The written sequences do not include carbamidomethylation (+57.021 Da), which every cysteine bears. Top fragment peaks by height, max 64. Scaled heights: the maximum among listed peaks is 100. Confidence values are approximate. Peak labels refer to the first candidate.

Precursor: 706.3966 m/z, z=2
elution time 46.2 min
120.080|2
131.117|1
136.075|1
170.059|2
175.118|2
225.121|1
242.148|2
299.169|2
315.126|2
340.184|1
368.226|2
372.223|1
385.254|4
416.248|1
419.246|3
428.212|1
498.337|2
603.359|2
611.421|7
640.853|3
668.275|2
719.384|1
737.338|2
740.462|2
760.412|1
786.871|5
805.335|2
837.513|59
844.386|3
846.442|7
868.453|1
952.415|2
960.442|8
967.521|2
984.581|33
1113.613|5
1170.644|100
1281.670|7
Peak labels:
175.118  y1
385.254  y3
498.337  y4
611.421  y5
740.462  y6
837.513  y7
984.581  y8
1170.644  y10
242.148  b2
299.169  b3
428.212  b4
368.226  y3-NH3
1281.670  y11-NH3
640.853  y11-H2O 2+
225.121  b2-NH3
315.126  int QGE
340.184  int PEI
120.080  immonium F
Assignment: IQGEFPEILPIR (confidence 0.99)
Molecular formula: C66H106N16O18; Monoisotopic mass: 1410.7871 Da; Precursor mass error: -6.0 ppm; Explained intensity: 82%; Bond coverage: 9 of 11; Protein: RmlD-like substrate binding domain-containing protein (PPAR00522_LOCUS10480, A0A7S0YFU6); Position in protein: 264-275; Stretches of unproven order: I1-Q2, P10-I11

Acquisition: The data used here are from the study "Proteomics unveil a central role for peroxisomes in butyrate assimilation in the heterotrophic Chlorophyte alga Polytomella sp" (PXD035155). Sampled organism(s): Polytomella sp. SAG 198.80. Sample conditions: strain: SAG 198.80; material: cells; medium: HAP medium with acetate (1 gC/L); time: exponential growth phase. Protease for the digest: trypsin. The spectra were recorded on Q Exactive HF.